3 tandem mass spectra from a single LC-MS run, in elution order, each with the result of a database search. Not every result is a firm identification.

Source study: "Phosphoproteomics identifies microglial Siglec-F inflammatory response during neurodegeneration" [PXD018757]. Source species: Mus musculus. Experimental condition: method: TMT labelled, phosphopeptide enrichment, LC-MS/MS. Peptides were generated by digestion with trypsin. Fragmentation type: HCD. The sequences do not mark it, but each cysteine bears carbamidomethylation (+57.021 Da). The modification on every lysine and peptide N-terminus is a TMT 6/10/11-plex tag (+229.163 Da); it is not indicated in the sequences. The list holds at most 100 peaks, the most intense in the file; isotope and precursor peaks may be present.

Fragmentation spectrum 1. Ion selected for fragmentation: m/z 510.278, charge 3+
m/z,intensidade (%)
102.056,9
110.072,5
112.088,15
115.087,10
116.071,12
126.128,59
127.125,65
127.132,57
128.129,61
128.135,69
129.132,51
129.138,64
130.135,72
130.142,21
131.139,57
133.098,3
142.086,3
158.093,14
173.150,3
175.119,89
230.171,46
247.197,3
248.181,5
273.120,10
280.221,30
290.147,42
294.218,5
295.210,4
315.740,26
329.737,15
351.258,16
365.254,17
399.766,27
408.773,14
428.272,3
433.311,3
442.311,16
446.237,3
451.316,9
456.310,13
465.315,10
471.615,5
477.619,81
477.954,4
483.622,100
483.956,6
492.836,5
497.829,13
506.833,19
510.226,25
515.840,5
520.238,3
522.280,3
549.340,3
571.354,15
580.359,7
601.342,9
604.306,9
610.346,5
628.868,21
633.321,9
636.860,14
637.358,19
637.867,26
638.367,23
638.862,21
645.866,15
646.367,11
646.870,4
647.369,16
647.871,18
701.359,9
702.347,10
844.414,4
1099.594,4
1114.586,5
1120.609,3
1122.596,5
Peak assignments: 175.119 y1; 290.147 y2; 520.238 y4; 633.321 y5; 294.218 b1^2; 329.737 b2^2; 365.254 b3^2; 158.093 y1-NH3; 273.120 y2-NH3; 702.347 y6-H3PO4; 844.414 y8-H3PO4; 399.766 b4-H3PO4^2; 456.310 b5-H3PO4^2; 506.833 b6-H3PO4^2; 571.354 b7-H3PO4^2; 628.868 b8-H3PO4^2; 477.619 prec-H3PO4^3; 102.056 immonium E; 112.088 immonium R-NH3; 230.171 tag ion; 126.128 reporter; 127.125 reporter; 127.132 reporter; 128.129 reporter; 128.135 reporter; 129.132 reporter; 129.138 reporter; 130.135 reporter; 130.142 reporter; 131.139 reporter; 477.954 prec-H3PO4^3 13C
Candidates, best first:
  KAAS(ph)LTEDR (confidence 99%)

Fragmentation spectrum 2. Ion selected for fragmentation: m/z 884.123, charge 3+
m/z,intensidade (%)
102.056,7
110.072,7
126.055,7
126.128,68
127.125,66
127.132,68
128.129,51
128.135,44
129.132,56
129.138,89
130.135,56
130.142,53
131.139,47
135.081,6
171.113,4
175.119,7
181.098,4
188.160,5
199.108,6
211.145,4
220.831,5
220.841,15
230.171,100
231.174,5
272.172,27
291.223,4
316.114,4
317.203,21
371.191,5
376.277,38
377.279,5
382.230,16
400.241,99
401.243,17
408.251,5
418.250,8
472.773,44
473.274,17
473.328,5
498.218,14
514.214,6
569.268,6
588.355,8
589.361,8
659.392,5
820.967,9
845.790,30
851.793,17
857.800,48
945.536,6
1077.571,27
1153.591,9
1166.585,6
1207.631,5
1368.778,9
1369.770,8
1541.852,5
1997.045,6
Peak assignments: 376.277 y1; 588.355 y3; 659.392 y4; 408.251 y5^2; 472.773 y6^2; 1368.778 y10; 317.203 b1; 498.218 b2; 400.241 b2-H3PO4; 316.114 int. AED; 514.214 int. PTAED; 102.056 immonium E; 230.171 tag ion; 126.128 reporter; 127.125 reporter; 127.132 reporter; 128.129 reporter; 128.135 reporter; 129.132 reporter; 129.138 reporter; 130.135 reporter; 130.142 reporter; 131.139 reporter; 231.174 tag ion 13C; 377.279 y1 13C; 401.243 b2-H3PO4 13C; 473.274 y6^2 13C; 1369.770 y10 13C
Candidates, best first:
  ST(ph)PTAEDVTAPLVDERAPDK (confidence 70%)
  STPT(ph)AEDVTAPLVDERAPDK (confidence 20%)

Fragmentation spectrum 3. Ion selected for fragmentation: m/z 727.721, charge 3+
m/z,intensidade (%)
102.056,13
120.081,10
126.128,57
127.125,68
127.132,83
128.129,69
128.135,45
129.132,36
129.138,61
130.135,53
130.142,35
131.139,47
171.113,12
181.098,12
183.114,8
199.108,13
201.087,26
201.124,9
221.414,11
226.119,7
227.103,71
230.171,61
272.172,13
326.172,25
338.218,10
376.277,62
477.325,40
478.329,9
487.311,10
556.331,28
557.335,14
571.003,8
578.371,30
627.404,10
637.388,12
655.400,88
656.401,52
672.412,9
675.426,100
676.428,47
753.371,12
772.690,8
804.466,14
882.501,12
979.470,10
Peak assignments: 376.277 y1; 477.325 y2; 578.371 y3; 675.426 y4; 338.218 y4^2; 804.466 y5; 487.311 b3; 753.371 b5; 979.470 b7; 556.331 b4-H3PO4; 655.400 b5-H3PO4; 171.113 int. VA; 181.098 int. PT-H2O; 183.114 int. LS-H2O; 199.108 int. PT; 201.087 int. AE; 201.124 int. LS; 227.103 int. PE; 326.172 int. VPE; 102.056 immonium E; 230.171 tag ion; 126.128 reporter; 127.125 reporter; 127.132 reporter; 128.129 reporter; 128.135 reporter; 129.132 reporter; 129.138 reporter; 130.135 reporter; 130.142 reporter; 131.139 reporter; 478.329 y2 13C; 557.335 b4-H3PO4 13C; 656.401 b5-H3PO4 13C; 676.428 y4 13C
Candidates, best first:
  GLSS(ph)VPEVAEVEPTTK (confidence 90%)
  GLS(ph)SVPEVAEVEPTTK (confidence 5%)